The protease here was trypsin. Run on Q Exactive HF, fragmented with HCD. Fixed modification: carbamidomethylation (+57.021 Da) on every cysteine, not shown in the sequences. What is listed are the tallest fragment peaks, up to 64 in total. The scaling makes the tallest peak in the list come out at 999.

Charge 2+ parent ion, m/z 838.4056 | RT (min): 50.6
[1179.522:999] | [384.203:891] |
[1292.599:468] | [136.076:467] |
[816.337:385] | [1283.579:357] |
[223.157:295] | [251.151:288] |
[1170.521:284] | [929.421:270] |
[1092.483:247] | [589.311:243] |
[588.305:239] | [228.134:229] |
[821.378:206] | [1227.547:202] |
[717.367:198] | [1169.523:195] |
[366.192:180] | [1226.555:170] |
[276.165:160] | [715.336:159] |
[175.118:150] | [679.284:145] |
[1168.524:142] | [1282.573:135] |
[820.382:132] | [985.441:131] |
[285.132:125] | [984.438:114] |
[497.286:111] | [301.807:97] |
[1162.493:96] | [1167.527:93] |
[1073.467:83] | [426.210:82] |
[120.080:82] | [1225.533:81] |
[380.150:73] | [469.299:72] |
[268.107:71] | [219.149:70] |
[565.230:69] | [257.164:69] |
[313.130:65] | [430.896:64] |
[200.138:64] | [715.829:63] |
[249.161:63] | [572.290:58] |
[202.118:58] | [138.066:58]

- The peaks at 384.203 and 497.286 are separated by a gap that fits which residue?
  The gap is 113.083, which matches leucine or isoleucine (L/I), residue mass 113.084.

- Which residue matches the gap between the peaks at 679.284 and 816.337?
  The spacing comes out at 137.053. That corresponds to histidine (H), residue mass 137.059.

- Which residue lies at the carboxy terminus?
  R = arginine.

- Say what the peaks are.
  120.080 (imm(F)), 136.076 (imm(Y)), 175.118 (y(1)), 219.149 (a(2)), 223.157 (internal HL-CO), 251.151 (internal HL), 276.165 (y(2)), 285.132 (internal FH), 366.192 (b(3)-H2O), 384.203 (b(3)), 497.286 (b(4)), 565.230 (y(4)), 679.284 (y(5)), 715.336 (y(11)++), 816.337 (y(6)), 929.421 (y(7)), 1092.483 (y(8)), 1162.493 (y(9)-NH3), 1179.522 (y(9)), 1292.599 (y(10))

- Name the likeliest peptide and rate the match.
  VFHLSYLHNCETR (confidence 99%)

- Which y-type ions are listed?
  y1, y2, y4, y5, y6, y7, y8, y9, y10 and y11.

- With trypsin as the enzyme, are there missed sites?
  No.

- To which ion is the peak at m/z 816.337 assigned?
  m/z 816.337 represents y(6), namely the last 6 residues (HNCETR), charge 1+.